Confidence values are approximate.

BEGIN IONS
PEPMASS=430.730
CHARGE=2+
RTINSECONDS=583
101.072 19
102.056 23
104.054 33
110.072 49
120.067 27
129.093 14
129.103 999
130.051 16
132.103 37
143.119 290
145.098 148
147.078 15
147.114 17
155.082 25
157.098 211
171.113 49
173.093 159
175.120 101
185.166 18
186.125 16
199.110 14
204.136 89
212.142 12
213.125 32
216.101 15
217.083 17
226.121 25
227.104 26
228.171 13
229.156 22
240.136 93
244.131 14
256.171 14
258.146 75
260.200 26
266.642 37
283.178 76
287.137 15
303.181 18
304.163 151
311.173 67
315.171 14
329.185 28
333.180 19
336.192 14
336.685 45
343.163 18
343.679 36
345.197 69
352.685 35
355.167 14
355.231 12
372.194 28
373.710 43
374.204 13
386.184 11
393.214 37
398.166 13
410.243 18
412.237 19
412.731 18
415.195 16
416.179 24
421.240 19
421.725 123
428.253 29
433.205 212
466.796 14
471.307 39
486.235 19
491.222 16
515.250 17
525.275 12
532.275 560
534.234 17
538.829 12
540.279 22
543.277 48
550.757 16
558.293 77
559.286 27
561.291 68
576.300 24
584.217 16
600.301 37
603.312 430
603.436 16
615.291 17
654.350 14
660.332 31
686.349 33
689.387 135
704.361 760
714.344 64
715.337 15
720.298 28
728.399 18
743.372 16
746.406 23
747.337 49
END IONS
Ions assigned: 102.056 imm E; 129.103 a_2; 143.119 int AV-CO; 145.098 int TA-CO; 155.082 int TA-H2O; 157.098 b_2; 171.113 int AV; 173.093 int TA; 175.120 y_1; 240.136 b_3-H2O; 258.146 b_3; 266.642 y_4++; 287.137 y_2-NH3; 304.163 y_2; 311.173 b_4-H2O; 329.185 b_4; 343.679 y_6-H2O++; 352.685 y_6++; 393.214 y_7-H2O++; 410.243 b_5-H2O; 415.195 y_3-H2O; 416.179 y_3-NH3; 421.725 p-H2O++; 428.253 b_5; 433.205 y_3; 515.250 y_4-NH3; 532.275 y_4; 603.312 y_5; 704.361 y_6
Assignment: GVTAVEER
Confidence in the match: very strong
Close rivals: none
Modified residues: none
Bonds covered: 6 of 7
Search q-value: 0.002
Protein match: Cell shape-determining protein MreB (mreB, A0A6N7IN01)
Position in protein: 110-117
Measured neutral mass: 859.445 Da

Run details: The material is from Desulfofundulus sp. TPOSR. The sample: strain: TPOSR (DSM 110707); genome: GCF_011393055.1; material: cells; treatment: methanol (20 mM) as electron donor; time: mid-exponential phase. Digested with trypsin. The mass spectrometer used was Orbitrap Exploris 480, with HCD as the fragmentation method.